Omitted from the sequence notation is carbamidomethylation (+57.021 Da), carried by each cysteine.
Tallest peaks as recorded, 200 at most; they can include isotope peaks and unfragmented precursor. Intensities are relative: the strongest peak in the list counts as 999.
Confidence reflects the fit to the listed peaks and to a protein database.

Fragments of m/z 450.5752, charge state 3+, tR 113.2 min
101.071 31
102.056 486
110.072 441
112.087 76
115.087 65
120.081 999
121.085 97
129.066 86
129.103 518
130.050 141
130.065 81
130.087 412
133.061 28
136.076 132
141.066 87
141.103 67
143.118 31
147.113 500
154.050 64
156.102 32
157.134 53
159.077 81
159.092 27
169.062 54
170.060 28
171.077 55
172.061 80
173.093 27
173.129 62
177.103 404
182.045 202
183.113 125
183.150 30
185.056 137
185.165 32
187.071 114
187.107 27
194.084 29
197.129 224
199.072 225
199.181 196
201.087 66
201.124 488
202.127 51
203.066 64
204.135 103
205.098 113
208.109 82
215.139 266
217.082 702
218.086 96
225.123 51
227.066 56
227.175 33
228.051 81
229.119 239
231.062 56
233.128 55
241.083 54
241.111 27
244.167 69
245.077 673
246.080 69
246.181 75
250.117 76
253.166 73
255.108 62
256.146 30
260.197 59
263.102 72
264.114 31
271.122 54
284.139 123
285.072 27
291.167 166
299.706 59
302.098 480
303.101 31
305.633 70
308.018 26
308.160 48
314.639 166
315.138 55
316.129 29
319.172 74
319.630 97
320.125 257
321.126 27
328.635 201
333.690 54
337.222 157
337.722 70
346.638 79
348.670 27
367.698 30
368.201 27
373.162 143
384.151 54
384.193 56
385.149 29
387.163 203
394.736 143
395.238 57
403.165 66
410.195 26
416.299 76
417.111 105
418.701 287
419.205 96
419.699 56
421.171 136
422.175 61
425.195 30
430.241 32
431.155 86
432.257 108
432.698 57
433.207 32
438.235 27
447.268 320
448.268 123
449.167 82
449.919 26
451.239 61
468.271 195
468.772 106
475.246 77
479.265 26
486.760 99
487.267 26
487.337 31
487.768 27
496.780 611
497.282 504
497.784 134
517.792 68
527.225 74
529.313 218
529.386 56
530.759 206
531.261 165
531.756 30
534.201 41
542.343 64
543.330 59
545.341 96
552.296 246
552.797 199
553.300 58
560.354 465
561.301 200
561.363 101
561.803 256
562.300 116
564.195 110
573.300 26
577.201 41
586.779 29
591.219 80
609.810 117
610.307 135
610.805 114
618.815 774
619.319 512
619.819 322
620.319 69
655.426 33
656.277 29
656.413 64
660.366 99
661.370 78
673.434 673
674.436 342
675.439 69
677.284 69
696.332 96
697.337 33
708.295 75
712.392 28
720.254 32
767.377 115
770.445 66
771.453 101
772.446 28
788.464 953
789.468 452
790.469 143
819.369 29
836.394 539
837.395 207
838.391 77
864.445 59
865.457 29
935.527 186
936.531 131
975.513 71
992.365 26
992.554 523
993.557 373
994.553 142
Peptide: IN[Deamidated]EGFDLLRSGK [confident]
Chemical formula: C59H96N16O20
Theoretical neutral mass: 1348.6987 Da
Error: +3.8 ppm
Matched intensity: 63%
Protein: Alcohol dehydrogenase 1C (ADH1C, P00326)
Residues: 356-367
Observed mass: 1348.704 Da
Peak annotations: Imm-E 102.056; Imm-R-NH3 112.087; Imm-F 120.081; Imm-F 13C 121.085; y1-H2O 129.103; y1-NH3 130.087; y1 147.113; internal EG-CO 159.077; internal EG-H2O 169.062; internal GF-CO 177.103; internal EG 187.071; y2-NH3 187.107; internal LL-CO 199.181; a2 201.124; a2 13C 202.127; y2 204.135; internal GF 205.098; internal N[Deamidated]E-CO 217.082; internal N[Deamidated]E-CO 13C 218.086; internal N[Deamidated]E-H2O 227.066; internal LL 227.175; b2 229.119; internal N[Deamidated]E 245.077; internal N[Deamidated]E 13C 246.080; internal FD 263.102; y3 291.167; internal N[Deamidated]EG 302.098; internal N[Deamidated]EG 13C 303.101; internal GFD 320.125; internal GFD 13C 321.126; y6++ 337.222; y6++ 13C 337.722; y7++ 394.736; y7++ 13C 395.238; y4-NH3 430.241; internal GFDL 433.207; y4 447.268; y4 13C 448.268; internal N[Deamidated]EGF 449.167; y8++ 468.271; y8++ 13C 468.772; y9++ 496.780; y9++ 13C 497.282; y9++ 13C2 497.784; y5-H2O 542.343; y5-NH3 543.330; y10-H2O++ 552.296; y10-H2O++ 13C 552.797; y10-H2O++ 13C2 553.300; y5 560.354; y10++ 561.301; y10++ 13C 561.803; y10++ 13C2 562.300; y11-H2O++ 609.810; y11-NH3++ 610.307; y11-NH3++ 13C 610.805; y11++ 618.815; y11++ 13C 619.319; y11++ 13C2 619.819; y11++ 13C3 620.319; y6-H2O 655.426; y6-NH3 656.413; y6 673.434; y6 13C 674.436; y6 13C2 675.439; b6 677.284; y7 788.464; y7 13C 789.468; y7 13C2 790.469; y8 935.527; y8 13C 936.531; y9 992.554; y9 13C 993.557; y9 13C2 994.553

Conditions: The sample comes from Homo sapiens. Experimental condition: method: Q Exactive, LC-MS/MS. The protease here was trypsin. Fragmentation: HCD.